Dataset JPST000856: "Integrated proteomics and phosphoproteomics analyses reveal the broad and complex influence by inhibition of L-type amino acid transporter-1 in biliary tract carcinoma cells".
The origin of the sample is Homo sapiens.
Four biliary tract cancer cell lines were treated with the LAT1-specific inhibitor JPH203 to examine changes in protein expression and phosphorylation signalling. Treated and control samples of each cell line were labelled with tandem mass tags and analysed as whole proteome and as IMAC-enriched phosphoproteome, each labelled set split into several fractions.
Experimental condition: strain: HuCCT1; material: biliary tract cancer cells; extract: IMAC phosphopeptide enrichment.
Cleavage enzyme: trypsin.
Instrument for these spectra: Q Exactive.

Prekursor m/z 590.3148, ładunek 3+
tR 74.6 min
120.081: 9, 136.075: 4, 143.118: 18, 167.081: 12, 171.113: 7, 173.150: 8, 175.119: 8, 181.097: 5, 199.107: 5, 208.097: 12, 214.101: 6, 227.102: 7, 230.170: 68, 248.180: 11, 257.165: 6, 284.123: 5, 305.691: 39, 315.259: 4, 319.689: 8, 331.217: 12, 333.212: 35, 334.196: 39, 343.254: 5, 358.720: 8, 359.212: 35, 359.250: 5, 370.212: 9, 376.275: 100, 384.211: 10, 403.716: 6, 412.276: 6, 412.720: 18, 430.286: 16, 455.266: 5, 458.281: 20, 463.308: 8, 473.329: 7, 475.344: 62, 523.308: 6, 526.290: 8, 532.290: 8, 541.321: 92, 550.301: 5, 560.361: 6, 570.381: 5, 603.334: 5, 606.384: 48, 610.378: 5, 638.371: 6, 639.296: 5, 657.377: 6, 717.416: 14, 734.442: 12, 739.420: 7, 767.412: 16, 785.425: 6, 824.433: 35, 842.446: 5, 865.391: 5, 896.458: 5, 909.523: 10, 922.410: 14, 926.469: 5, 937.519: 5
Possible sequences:
* (+229.16)-EVT(+79.97)PEGLQMVK(+229.16) (prob. 99%)
Mods: a TMT 6/10/11-plex tag on the N-terminus, phosphorylation on T3 and a TMT 6/10/11-plex tag on K11
Explained intensity: 62%
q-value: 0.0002
Order not fixed by the main ion series: P4-E5
Assigned peaks:
mz,ion
376.28,y1
541.32,b3-H3PO4
230.17,intact tag
475.34,y2
606.38,y3
359.21,b1
824.43,b6-H3PO4
458.28,b2
143.12,internal-GL-CO
430.29,a2
767.41,b5-H3PO4
717.42,y4-NH3
922.41,b6
331.22,a1
734.44,y4
171.11,internal-GL
227.10,internal-PE
638.37,b4-H3PO4
284.12,internal-PEG
937.52,b7-H3PO4
639.30,b3
359.25,y1-NH3
199.11,internal-PE-CO
865.39,b5